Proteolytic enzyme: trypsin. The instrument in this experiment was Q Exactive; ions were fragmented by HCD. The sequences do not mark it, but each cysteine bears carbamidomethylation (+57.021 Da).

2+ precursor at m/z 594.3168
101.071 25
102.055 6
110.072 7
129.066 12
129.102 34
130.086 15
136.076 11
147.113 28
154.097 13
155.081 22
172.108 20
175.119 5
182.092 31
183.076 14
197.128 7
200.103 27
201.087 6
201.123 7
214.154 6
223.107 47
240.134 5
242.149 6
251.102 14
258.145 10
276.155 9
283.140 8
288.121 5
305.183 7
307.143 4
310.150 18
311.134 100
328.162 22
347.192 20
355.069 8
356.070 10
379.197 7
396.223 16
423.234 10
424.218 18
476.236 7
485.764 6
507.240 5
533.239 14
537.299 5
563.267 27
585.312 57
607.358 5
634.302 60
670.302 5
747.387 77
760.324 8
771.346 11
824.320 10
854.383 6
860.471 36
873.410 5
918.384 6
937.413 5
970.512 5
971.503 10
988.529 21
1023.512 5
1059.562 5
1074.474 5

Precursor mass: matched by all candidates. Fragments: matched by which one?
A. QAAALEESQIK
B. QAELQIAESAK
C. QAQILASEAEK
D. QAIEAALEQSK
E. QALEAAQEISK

C
Matched b and y ions by option: 4 for A, 5 for B, 12 for C, 4 for D and 4 for E.

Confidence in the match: 99%
Peaks accounted for: a1 (101.071), Imm-E (102.055), y1-H2O (129.102), y1-NH3 (130.086), y1 (147.113), a2 (172.108), b2-H2O (182.092), b2-NH3 (183.076), b2 (200.103), internal EA (201.087), internal QI-CO (214.154), internal QI (242.149), y2-H2O (258.145), y2 (276.155), internal ASE (288.121), b3-H2O (310.150), b3-NH3 (311.134), b3 (328.162), y3 (347.192), b4-H2O (423.234), b4-NH3 (424.218), y4 (476.236), y9-H2O^2 (485.764), b5-NH3 (537.299), y5 (563.267), p-H2O^2 (585.312), b6-H2O (607.358), y6 (634.302), y7 (747.387), y8 (860.471), y9-H2O (970.512), y9-NH3 (971.503), y9 (988.529), b10-H2O (1023.512), y10 (1059.562)